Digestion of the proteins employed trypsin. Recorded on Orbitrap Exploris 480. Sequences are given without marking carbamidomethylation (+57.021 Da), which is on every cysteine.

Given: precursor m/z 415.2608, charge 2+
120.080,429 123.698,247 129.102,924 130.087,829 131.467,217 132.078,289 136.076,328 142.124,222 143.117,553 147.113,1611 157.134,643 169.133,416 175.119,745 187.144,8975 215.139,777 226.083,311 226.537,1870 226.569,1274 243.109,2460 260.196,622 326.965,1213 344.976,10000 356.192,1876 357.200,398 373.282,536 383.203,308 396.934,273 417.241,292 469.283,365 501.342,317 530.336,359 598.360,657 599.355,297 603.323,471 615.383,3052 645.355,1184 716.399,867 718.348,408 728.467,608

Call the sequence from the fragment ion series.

Precursor record: m/z 415.2608 | charge 2+ | neutral mass 828.507 Da.

y fragments, read from the C-terminus, starting with one water and one proton (19.018):
y1 147.113: +128.095 = K
y2 260.196: +113.083 = L/I
y3 373.282: +113.086 = L/I
y4 501.342: +128.060 = Q
y5 615.383: +114.041 = N
y6 728.467: +113.084 = L/I
The gap from the last y ion to the whole peptide (MH+) is 101.05, which corresponds to T

It matches TLNQLLK, which is 828.507 Da by calculation. These steps cannot tell L from I.

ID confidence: high
Peak labels:
129.102	y1-H2O
130.087	y1-NH3
147.113	y1
187.144	a2
215.139	b2
260.196	y2
356.192	int LNQ
373.282	y3
501.342	y4
598.360	y5-NH3
615.383	y5
728.467	y6